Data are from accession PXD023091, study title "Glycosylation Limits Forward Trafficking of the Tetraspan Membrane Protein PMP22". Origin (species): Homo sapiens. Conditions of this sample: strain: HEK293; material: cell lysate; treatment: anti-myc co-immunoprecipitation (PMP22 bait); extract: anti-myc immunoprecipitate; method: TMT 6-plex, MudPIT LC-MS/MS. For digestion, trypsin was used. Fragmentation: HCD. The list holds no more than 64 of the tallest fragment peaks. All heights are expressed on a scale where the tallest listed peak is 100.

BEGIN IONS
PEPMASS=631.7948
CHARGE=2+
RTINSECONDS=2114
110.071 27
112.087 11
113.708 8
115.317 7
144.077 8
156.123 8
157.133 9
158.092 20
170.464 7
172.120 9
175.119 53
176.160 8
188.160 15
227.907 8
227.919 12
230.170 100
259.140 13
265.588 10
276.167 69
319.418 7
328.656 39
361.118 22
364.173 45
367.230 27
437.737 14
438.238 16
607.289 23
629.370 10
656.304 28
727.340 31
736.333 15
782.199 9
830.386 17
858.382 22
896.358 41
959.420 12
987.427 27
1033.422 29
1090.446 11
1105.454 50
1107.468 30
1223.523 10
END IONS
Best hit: [TMT6plex]-HC[Carbamidomethyl]EAMETR
Estimated confidence: 0.99
Alternatives: none in contention
Modified residues: a TMT 6/10/11-plex tag on the N-terminus and carbamidomethylation on C2
Formula: C47[13C]4H84N15[15N]O17S2
Calculated monoisotopic mass: 1261.5746 Da
Precursor mass error: +0.3 ppm
Matched intensity: 63%
Taxon: Homo sapiens
Precursor neutral mass: 1261.575 Da
Annotation:
- 175.119: y1
- 276.167: y2
- 607.289: y5
- 736.333: y6
- 896.358: y7
- 367.230: b1
- 656.304: b3
- 727.340: b4
- 364.173: b4(2+)
- 858.382: b5
- 987.427: b6
- 158.092: y1-NH3
- 259.140: y2-NH3
- 830.386: a5
- 361.118: C[Carbamidomethyl]EA internal
- 110.071: Imm-H
- 112.087: Imm-R-NH3
- 230.170: tag ion